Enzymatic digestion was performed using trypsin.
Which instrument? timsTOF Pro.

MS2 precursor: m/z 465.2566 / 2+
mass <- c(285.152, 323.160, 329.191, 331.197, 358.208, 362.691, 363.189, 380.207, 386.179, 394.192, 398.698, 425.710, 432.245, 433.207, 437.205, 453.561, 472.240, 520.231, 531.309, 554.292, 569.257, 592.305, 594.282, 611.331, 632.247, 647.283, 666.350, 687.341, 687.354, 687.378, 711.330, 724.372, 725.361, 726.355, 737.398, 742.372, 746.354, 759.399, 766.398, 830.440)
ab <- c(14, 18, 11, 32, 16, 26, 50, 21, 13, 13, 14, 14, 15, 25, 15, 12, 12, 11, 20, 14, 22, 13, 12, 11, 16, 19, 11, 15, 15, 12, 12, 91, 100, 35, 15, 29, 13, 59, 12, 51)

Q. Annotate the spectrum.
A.
331.197 y3
432.245 y4
531.309 y5
759.399 y7
380.207 y7++
830.440 y8
285.152 b3
742.372 y7-NH3

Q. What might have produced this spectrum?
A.
1. VANNVTPSK (confident)

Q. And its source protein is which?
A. DUF4468 domain-containing protein (DWW04_18385, A0A0K2HJ84), residues 240 to 248.